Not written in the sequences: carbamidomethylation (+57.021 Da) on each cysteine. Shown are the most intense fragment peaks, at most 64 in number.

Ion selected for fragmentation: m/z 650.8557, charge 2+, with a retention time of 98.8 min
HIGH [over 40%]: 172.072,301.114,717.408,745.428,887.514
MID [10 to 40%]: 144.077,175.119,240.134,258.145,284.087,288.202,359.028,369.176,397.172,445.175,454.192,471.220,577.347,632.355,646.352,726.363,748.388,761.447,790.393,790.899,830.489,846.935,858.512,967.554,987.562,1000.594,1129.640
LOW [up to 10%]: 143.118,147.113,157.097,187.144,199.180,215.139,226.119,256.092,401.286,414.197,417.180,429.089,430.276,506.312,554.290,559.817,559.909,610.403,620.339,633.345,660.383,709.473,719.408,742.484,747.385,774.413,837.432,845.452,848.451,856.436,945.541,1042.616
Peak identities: 175.12: y1 +R, 288.20: y2 +I, 401.29: y3 +L, 660.38: y5 +CV, 717.41: y6 +G, 830.49: y7 +L, 887.51: y8 +G, 1000.59: y9 +L, 1129.64: y10 +E, 172.07: b1 +(carb)-Q, 301.11: b2 +E, 414.20: b3 +L, 471.22: b4 +G, 284.09: b2-NH3, 397.17: b3-NH3, 454.19: b4-NH3, 144.08: a1
First choice: (carb)-QELGLGCVLIR
ID confidence: high, 99%
Calculated monoisotopic mass: 1299.6969 Da
Mass error: -0.0 ppm
Bonds covered: 9 of 10
Organism: Homo sapiens
Observed mass: 1299.697 Da

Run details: Sample species: Homo sapiens. Conditions of this sample: strain: NB4; material: cells; medium: RPMI-1640; method: label-free nanoLC-MS/MS, Q Exactive, Top10 HCD. Fragmentation was carried out by HCD.